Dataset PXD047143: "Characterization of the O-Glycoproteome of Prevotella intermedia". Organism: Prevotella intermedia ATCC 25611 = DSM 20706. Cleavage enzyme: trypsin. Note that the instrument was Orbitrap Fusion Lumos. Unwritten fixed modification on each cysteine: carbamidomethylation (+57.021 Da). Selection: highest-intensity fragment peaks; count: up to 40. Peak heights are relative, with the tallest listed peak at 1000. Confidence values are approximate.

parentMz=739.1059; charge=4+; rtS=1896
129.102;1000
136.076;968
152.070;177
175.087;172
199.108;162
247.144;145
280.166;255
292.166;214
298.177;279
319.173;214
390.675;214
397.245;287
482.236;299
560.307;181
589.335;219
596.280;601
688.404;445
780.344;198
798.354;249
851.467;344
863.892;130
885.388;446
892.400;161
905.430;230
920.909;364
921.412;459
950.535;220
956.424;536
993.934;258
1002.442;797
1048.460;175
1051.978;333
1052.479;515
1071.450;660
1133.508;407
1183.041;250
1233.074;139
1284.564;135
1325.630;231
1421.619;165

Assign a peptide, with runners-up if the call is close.
KYPTVVYVYGGPHAHNVDASW(+15.99)NYGSR, 0.90

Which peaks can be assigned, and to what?
Y immonium at 136.08; int. PT at 199.11; int. PTV-18 at 280.17; b2 at 292.17; int. PTV at 298.18; y3 at 319.17; y6-18^2 at 390.68; int. PTVV at 397.25; y4 at 482.24; int. PTVVY at 560.31; b5 at 589.34; y5 at 596.28; b6 at 688.40; y6-18 at 780.34; y6 at 798.35; b7 at 851.47; y15^2 at 863.89; y7 at 885.39; y16^2 at 892.40; y17^2 at 920.91; y17^2 13C at 921.41; b8 at 950.54; y8 at 956.42; y18-17^2 at 993.93; y18^2 at 1002.44; y19^2 at 1051.98; y19^2 13C at 1052.48; y9 at 1071.45; y20^2 at 1133.51; y21^2 at 1183.04; y11 at 1284.56; y12 at 1421.62

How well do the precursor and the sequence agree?
The m/z calculates to 739.1059, so the error is +0.1 ppm.

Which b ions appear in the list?
b2, b5, b6, b7 and b8.

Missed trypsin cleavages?
1 (after K1).